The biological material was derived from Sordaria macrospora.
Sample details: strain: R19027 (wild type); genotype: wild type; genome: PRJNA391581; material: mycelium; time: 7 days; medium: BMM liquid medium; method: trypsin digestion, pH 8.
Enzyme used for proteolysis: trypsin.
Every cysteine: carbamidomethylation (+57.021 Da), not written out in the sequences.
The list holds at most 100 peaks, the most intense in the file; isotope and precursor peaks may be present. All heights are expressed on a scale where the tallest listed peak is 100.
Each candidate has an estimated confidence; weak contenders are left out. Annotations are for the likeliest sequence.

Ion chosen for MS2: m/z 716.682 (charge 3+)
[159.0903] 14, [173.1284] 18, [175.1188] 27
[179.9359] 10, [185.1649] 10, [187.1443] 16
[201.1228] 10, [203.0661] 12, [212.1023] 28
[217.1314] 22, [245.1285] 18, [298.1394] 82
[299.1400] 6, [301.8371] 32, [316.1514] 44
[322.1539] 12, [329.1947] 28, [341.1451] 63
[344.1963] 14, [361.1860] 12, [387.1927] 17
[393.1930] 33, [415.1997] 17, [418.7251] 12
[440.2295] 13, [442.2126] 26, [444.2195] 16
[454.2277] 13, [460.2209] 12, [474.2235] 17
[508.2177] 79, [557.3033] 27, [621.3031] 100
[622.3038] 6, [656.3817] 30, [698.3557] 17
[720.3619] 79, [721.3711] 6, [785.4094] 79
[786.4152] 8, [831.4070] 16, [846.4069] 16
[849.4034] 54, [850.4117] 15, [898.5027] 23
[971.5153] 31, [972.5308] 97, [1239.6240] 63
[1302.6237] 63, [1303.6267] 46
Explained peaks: 175.1188: y1 +R, 322.1539: y2 +M[Oxidation], 393.1930: y3 +A, 508.2177: y4 +D, 621.3031: y5 +L, 720.3619: y6 +V, 849.4034: y7 +E, 1302.6237: y11, 203.0661: b2 +DS, 316.1514: b3 +L, 387.1927: b4 +A, 474.2235: b5 +S, 846.4069: b9, 329.1947: y3-CH4SO, 444.2195: y4-CH4SO, 557.3033: y5-CH4SO, 785.4094: y7-CH4SO, 831.4070: y7-H2O, 898.5027: y8-CH4SO, 298.1394: b3-H2O, 173.1284: int. SL-CO, 201.1228: int. SL, 212.1023: int. PN, 217.1314: int. PF-CO, 245.1285: int. PF, 341.1451: int. PNE, 454.2277: int. PNEL, 299.1400: b3-H2O M+1, 622.3038: y5 M+1, 721.3711: y6 M+1, 786.4152: y7-CH4SO M+1, 850.4117: y7 M+1, 1303.6267: y11 M+1
Best match: DSLASGPFAPNELEVLDAM[Oxidation]R - 99%
Mods: oxidation on M19 | Chemical formula: C92H146N24O33S | Calculated monoisotopic mass: 2147.0205 Da | Backbone bonds with an ion: 12 of 19 | From protein: DUF2415 domain-containing protein (SMACR_03782, A0A8S8ZCJ7) | Protein positions: 453-472 | Taxon: Sordaria macrospora | Observed mass: 2147.024 Da | Stretches of unproven order: D1-S2, G6-A9, P10-L13